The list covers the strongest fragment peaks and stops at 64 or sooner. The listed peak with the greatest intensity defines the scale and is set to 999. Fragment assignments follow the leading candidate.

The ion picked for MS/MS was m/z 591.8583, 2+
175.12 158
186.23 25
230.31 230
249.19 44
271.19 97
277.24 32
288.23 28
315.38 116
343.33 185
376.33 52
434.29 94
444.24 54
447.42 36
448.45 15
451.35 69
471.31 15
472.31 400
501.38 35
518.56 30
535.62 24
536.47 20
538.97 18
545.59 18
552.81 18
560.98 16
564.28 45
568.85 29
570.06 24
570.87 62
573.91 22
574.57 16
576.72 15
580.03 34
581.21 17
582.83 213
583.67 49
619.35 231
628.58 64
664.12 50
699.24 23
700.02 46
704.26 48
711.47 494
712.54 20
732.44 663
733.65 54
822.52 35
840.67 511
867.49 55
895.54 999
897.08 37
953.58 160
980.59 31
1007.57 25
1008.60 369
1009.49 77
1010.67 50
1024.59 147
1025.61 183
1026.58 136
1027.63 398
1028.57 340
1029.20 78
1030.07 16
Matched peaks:
175.12	y1
271.19	y2-NH3
288.23	y2
315.38	a1
343.33	b1
434.29	y3-NH3
444.24	a2
451.35	y3
472.31	b2
564.28	y4
582.83	precursor-H2O++
619.35	b3
711.47	y5
712.54	y5 iso1
732.44	b4
822.52	y6-H2O
840.67	y6
867.49	a5
895.54	b5
980.59	a6
1008.60	b6
1009.49	b6 iso1
Sequence: (+229.16)-IEFLYIR
Posterior probability: 99%
Next best: none found
Mods: a TMT 6/10/11-plex tag on the N-terminus | Monoisotopic mass: 1181.7011 Da | Explained intensity: 64% | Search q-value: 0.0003 | Order not fixed by the main ion series: none

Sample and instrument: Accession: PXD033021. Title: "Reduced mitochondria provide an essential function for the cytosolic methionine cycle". Organism: Paratrimastix pyriformis. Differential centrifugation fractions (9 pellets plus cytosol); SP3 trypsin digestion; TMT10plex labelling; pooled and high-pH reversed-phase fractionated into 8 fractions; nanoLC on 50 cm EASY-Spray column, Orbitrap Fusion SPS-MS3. Sample conditions: material: cells; tmt channels: differential centrifugation subcellular fractions (LOPIT). The sample was digested using trypsin. Fragmentation by CID; spectra measured on Orbitrap Fusion. Fragments were measured at unit resolution, so match them within 0.5 m/z.